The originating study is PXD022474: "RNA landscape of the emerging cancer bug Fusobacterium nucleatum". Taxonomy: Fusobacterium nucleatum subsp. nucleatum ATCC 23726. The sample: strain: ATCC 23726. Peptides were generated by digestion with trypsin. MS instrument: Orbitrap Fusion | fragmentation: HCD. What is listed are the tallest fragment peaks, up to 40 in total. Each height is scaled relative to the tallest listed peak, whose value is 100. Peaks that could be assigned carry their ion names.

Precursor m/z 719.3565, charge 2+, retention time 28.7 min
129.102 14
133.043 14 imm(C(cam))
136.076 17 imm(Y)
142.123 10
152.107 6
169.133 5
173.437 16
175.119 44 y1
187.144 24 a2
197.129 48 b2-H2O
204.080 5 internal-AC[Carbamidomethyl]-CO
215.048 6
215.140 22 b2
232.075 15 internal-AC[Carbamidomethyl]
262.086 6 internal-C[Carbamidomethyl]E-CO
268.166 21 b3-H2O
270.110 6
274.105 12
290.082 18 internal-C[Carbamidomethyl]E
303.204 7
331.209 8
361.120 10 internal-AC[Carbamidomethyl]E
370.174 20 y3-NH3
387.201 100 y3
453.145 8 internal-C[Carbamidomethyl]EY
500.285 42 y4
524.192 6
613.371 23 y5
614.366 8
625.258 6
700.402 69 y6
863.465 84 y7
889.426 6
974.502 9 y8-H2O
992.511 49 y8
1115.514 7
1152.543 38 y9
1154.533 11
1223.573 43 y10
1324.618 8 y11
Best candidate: LTAC[Carbamidomethyl]EYSIIPDR 0.99
Molecular formula: C62H100N16O21S; Calculated mass: 1436.6970 Da; Precursor error: +1.0 ppm; Bonds covered: 10 of 11; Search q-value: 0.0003; Organism: Fusobacterium nucleatum; Order not shown by the fragments: P10-D11